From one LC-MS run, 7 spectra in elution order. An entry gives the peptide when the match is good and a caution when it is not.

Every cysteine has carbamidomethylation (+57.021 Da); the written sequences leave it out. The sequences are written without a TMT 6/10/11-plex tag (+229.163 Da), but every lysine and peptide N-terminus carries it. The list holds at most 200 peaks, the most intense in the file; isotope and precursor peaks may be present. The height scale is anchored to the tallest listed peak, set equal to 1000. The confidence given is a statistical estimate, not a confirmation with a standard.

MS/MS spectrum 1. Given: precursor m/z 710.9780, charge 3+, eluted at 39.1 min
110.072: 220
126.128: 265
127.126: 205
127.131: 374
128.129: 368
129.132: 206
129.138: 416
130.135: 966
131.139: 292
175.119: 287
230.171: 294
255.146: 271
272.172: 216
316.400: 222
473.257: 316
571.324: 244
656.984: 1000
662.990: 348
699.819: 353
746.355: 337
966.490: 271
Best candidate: AGDSADM[+15.9949]SPCRS[+79.9663]PTTPR
P(correct): 65%
Other possibilities: AGDSADM[+15.9949]S[+79.9663]PCRSPTTPR (15%); something unlisted (20%)
Ions assigned for the first candidate:
  126.128 reporter
  127.126 reporter
  127.131 reporter
  128.129 reporter
  129.132 reporter
  129.138 reporter
  130.135 reporter
  131.139 reporter
  175.119 y1
  230.171 cleaved tag
  255.146 y2-NH3
  272.172 y2
  473.257 b3
  571.324 y5
  746.355 b6

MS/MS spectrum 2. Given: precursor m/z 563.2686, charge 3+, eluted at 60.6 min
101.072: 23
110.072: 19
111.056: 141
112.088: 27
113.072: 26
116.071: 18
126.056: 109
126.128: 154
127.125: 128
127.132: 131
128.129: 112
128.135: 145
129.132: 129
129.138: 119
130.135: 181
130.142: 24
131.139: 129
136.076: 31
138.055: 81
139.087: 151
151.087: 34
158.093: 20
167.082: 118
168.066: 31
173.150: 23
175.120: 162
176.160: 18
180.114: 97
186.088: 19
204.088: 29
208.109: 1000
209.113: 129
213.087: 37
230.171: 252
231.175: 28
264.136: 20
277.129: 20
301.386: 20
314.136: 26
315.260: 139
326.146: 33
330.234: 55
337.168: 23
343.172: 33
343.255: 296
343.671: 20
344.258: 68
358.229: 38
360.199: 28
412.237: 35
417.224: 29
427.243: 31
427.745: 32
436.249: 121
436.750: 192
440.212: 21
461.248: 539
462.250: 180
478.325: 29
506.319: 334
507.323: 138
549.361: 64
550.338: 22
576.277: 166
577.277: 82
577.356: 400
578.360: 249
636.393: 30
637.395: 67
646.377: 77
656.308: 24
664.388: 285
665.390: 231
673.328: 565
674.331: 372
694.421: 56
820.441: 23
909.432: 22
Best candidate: IYASSS[+79.9663]PPDTGQR
P(correct): 90%
Other possibilities: IYASS[+79.9663]SPPDTGQR (10%)
Ions assigned for the first candidate:
  101.072 imm Q
  112.088 imm R-NH3
  126.128 reporter
  127.125 reporter
  127.132 reporter
  128.129 reporter
  128.135 reporter
  129.132 reporter
  129.138 reporter
  130.135 reporter
  130.142 reporter
  131.139 reporter
  136.076 imm Y
  158.093 y1-NH3
  175.120 y1
  186.088 int. GQ
  213.087 int. PD
  230.171 cleaved tag
  231.175 cleaved tag 13C
  314.136 int. PDT
  315.260 a1
  337.168 y6²⁺
  343.172 y3-NH3
  343.255 b1
  344.258 b1 13C
  360.199 y3
  461.248 y4
  462.250 y4 13C
  478.325 a2
  506.319 b2
  507.323 b2 13C
  549.361 a3
  576.277 y5
  577.277 y5 13C
  577.356 b3
  578.360 b3 13C
  636.393 a4
  646.377 b4-H2O
  656.308 y6-NH3
  664.388 b4
  665.390 b4 13C
  673.328 y6
  674.331 y6 13C
  820.441 b6-H3PO4

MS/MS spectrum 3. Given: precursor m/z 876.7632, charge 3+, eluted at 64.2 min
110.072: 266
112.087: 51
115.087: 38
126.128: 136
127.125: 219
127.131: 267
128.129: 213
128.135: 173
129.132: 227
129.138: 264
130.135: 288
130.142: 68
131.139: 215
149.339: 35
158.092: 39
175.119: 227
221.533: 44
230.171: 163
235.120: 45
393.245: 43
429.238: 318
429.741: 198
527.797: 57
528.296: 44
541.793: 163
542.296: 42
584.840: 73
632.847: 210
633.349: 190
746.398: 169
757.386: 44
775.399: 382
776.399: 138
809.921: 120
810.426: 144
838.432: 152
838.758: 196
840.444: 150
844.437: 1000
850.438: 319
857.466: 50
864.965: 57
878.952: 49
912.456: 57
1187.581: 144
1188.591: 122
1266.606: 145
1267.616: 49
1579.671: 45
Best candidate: EVQRDPQLS[+79.9663]PEQHPSSLSER
P(correct): 90%
Ions assigned:
  110.072 imm H
  112.087 imm R-NH3
  126.128 reporter
  127.125 reporter
  127.131 reporter
  128.129 reporter
  128.135 reporter
  129.132 reporter
  129.138 reporter
  130.135 reporter
  130.142 reporter
  131.139 reporter
  158.092 y1-NH3
  175.119 y1
  230.171 cleaved tag
  235.120 int. HP
  429.238 b5²⁺
  429.741 b5²⁺ 13C
  541.793 b7²⁺
  542.296 b7²⁺ 13C
  632.847 b9-H3PO4²⁺
  633.349 b9-H3PO4²⁺ 13C
  757.386 y7-H2O
  775.399 y7
  776.399 y7 13C
  809.921 b12-H3PO4²⁺
  810.426 b12-H3PO4²⁺ 13C
  840.444 b5-NH3
  857.466 b5
  912.456 y8
  1266.606 y11
  1267.616 y11 13C

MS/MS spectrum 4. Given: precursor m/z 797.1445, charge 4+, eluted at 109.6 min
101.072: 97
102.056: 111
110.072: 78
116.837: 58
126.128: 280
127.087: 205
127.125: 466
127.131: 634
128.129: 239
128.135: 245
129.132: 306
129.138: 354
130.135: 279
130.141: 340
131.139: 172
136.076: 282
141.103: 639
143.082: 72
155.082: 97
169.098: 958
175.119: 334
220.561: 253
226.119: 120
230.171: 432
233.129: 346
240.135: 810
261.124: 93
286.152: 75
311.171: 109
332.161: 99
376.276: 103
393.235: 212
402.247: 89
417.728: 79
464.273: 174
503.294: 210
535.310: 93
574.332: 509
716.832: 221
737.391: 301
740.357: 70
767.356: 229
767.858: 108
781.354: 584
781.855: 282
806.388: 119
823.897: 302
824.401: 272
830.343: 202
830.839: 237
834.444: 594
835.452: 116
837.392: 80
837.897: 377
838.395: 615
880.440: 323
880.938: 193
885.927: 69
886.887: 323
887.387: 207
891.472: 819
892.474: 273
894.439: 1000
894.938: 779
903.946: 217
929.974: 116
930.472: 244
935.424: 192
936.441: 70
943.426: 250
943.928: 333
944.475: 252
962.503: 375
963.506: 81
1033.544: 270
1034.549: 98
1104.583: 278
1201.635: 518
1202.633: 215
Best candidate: YAAS[+79.9663]DSEPERDELLVPAAAGPYATVQR
P(correct): 85%
Other possibilities: YAASDS[+79.9663]EPERDELLVPAAAGPYATVQR (10%)
Ions assigned for the first candidate:
  101.072 imm Q
  102.056 imm E
  126.128 reporter
  127.087 int. GP-CO
  127.125 reporter
  127.131 reporter
  128.129 reporter
  128.135 reporter
  129.132 reporter
  129.138 reporter
  130.135 reporter
  130.141 reporter
  131.139 reporter
  136.076 imm Y
  141.103 int. PA-CO
  143.082 int. AA
  155.082 int. GP
  169.098 int. PA
  175.119 y1
  226.119 int. AGP
  230.171 cleaved tag
  233.129 int. PY-CO
  240.135 int. PAA
  261.124 int. PY
  286.152 y2-NH3
  311.171 int. PAAA
  332.161 int. PYA
  393.235 b1
  402.247 y3
  417.728 y7²⁺
  464.273 b2
  503.294 y4
  535.310 b3
  574.332 y5
  716.832 b11-H3PO4²⁺
  737.391 y6
  740.357 int. PERDEL
  781.354 b12-H3PO4²⁺
  781.855 b12-H3PO4²⁺ 13C
  806.388 b6-H3PO4
  830.343 b12²⁺
  830.839 b12²⁺ 13C
  834.444 y7
  835.452 y7 13C
  837.897 b13-H3PO4²⁺
  838.395 b13-H3PO4²⁺ 13C
  886.887 b13²⁺
  887.387 b13²⁺ 13C
  891.472 y8
  892.474 y8 13C
  894.439 b14-H3PO4²⁺
  894.938 b14-H3PO4²⁺ 13C
  943.426 b14²⁺
  943.928 b14²⁺ 13C
  962.503 y9
  963.506 y9 13C
  1033.544 y10
  1034.549 y10 13C
  1104.583 y11
  1201.635 y12
  1202.633 y12 13C

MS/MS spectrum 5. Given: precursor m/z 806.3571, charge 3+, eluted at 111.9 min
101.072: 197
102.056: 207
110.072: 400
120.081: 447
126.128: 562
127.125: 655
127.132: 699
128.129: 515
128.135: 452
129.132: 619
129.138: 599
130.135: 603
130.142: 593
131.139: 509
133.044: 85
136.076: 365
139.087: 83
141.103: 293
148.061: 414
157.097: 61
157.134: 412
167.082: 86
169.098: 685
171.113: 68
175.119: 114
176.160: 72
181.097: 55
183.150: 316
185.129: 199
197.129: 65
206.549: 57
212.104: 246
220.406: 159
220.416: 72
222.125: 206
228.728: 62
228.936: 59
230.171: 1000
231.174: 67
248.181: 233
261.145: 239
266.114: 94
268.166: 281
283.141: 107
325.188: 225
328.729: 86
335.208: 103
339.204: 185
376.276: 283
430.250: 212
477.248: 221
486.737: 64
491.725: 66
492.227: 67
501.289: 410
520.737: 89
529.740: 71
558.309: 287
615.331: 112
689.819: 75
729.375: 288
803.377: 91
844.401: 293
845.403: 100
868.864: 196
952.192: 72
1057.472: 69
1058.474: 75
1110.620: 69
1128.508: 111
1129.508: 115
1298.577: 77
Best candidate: EAAGGNDS[+79.9663]SGATS[+79.9663]PINPAVALE
P(correct): 40%
Other possibilities: EAAGGNDSS[+79.9663]GATS[+79.9663]PINPAVALE (30%); EAAGGNDSSGAT[+79.9663]S[+79.9663]PINPAVALE (5%); EAAGGNDS[+79.9663]SGAT[+79.9663]SPINPAVALE (5%); something unlisted (20%)
Ions assigned for the first candidate:
  102.056 imm E
  126.128 reporter
  127.125 reporter
  127.132 reporter
  128.129 reporter
  128.135 reporter
  129.132 reporter
  129.138 reporter
  130.135 reporter
  130.142 reporter
  131.139 reporter
  148.061 y1
  230.171 cleaved tag
  231.174 cleaved tag 13C
  261.145 y2
  268.166 int. PAV
  283.141 int. NPA
  325.188 int. PIN
  339.204 int. PAVA
  430.250 b2
  501.289 b3
  558.309 b4
  615.331 b5
  729.375 b6
  844.401 b7
  845.403 b7 13C
  1057.472 b10-H3PO4
  1058.474 b10-H3PO4 13C
  1128.508 b11-H3PO4
  1129.508 b11-H3PO4 13C

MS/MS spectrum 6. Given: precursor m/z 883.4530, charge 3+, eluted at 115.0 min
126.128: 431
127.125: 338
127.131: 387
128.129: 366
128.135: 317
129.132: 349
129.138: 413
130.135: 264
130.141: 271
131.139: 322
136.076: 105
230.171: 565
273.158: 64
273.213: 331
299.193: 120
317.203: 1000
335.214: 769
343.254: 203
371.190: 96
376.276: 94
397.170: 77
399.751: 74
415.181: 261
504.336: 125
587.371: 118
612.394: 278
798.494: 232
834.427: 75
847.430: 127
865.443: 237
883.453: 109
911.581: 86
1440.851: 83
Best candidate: LPTAVSLYS[+79.9663]PTDEQSVM[+15.9949]QK
P(correct): 60%
Other possibilities: LPTAVSLYSPTDEQS[+79.9663]VM[+15.9949]QK (15%); LPTAVSLYSPT[+79.9663]DEQSVM[+15.9949]QK (5%); LPTAVSLY[+79.9663]SPTDEQSVM[+15.9949]QK (5%)
Ions assigned for the first candidate:
  126.128 reporter
  127.125 reporter
  127.131 reporter
  128.129 reporter
  128.135 reporter
  129.132 reporter
  129.138 reporter
  130.135 reporter
  130.141 reporter
  131.139 reporter
  136.076 imm Y
  230.171 cleaved tag
  343.254 b1
  376.276 y1
  504.336 y2
  587.371 y3-CH4SO
  612.394 b4
  798.494 b6
  883.453 p³⁺
  911.581 b7

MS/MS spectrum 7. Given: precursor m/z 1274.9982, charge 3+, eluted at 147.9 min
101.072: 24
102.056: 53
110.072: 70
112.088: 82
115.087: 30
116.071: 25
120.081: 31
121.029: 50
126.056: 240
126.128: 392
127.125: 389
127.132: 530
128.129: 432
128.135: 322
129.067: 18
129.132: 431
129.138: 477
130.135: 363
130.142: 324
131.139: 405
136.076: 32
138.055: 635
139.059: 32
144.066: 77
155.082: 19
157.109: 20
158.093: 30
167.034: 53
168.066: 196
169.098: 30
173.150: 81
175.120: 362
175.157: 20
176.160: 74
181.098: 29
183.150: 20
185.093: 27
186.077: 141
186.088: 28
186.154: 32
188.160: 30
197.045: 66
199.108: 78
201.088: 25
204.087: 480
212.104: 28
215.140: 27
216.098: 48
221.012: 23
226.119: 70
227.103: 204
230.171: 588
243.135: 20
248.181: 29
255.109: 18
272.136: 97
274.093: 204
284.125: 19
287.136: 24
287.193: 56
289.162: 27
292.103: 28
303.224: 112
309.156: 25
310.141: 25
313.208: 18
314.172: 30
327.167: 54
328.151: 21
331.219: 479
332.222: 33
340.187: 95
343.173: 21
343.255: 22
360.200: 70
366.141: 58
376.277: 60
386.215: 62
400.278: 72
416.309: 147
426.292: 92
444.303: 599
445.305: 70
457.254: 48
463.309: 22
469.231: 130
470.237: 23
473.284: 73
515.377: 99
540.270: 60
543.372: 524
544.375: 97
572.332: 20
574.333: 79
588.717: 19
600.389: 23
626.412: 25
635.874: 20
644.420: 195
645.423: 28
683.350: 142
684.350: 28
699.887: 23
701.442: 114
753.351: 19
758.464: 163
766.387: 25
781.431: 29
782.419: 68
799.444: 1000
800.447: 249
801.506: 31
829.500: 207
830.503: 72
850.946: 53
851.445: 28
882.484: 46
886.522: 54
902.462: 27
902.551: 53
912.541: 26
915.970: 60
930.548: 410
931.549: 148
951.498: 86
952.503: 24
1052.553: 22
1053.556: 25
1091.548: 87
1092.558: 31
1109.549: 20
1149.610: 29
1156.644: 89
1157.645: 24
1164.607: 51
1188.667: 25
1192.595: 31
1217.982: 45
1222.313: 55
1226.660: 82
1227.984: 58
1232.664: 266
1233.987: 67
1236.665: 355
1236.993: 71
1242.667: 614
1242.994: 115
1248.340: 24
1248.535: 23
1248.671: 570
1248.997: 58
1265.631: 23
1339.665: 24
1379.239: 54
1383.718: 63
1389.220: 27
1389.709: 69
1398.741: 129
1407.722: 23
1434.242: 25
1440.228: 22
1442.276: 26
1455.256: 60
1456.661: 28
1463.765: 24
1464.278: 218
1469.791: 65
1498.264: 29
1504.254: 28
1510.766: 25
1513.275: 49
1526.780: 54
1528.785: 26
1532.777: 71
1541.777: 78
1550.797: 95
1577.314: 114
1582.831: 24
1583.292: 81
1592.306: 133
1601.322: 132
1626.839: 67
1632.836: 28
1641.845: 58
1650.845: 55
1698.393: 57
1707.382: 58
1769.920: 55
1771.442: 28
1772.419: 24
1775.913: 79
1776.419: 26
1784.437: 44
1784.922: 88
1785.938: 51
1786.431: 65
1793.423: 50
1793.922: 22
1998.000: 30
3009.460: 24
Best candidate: TLVTGGATPELEALIAEENALRGGYST[+79.9663]PQTLANR
P(correct): 95%
Ions assigned:
  101.072 imm Q
  102.056 imm E
  112.088 imm R-NH3
  126.128 reporter
  127.125 reporter
  127.132 reporter
  128.129 reporter
  128.135 reporter
  129.132 reporter
  129.138 reporter
  130.135 reporter
  130.142 reporter
  131.139 reporter
  136.076 imm Y
  157.109 y1-H2O
  158.093 y1-NH3
  175.120 y1
  186.088 int. GGA
  216.098 int. TGG
  230.171 cleaved tag
  272.136 y2-NH3
  287.136 int. TGGA
  289.162 y2
  303.224 a1
  309.156 int. PQT-H2O
  310.141 int. TPE-H2O
  314.172 int. LEA
  327.167 int. PQT
  328.151 int. TPE
  331.219 b1
  332.222 b1 13C
  340.187 int. PEL
  343.173 y3-NH3
  360.200 y3
  416.309 a2
  426.292 b2-H2O
  444.303 b2
  445.305 b2 13C
  469.231 int. PELE
  470.237 int. PELE 13C
  473.284 y4
  515.377 a3
  540.270 int. PELEA
  543.372 b3
  544.375 b3 13C
  574.333 y5
  626.412 b4-H2O
  644.420 b4
  645.423 b4 13C
  701.442 b5
  758.464 b6
  781.431 y7-H2O
  782.419 y7-NH3
  799.444 y7
  800.447 y7 13C
  801.506 a7
  829.500 b7
  830.503 b7 13C
  850.946 y16-H3PO4²⁺
  851.445 y16-H3PO4²⁺ 13C
  882.484 y8-H3PO4
  902.551 a8
  912.541 b8-H2O
  930.548 b8
  931.549 b8 13C
  1156.644 b10
  1157.645 b10 13C
  1463.765 b27-H3PO4²⁺
  1504.254 b27-NH3²⁺

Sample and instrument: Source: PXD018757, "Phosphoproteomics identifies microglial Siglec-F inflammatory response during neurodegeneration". The sample was obtained from Mus musculus. The sample: method: TMT labelled, phosphopeptide enrichment, LC-MS/MS. Digestion enzyme: trypsin. Fragmentation was carried out by HCD.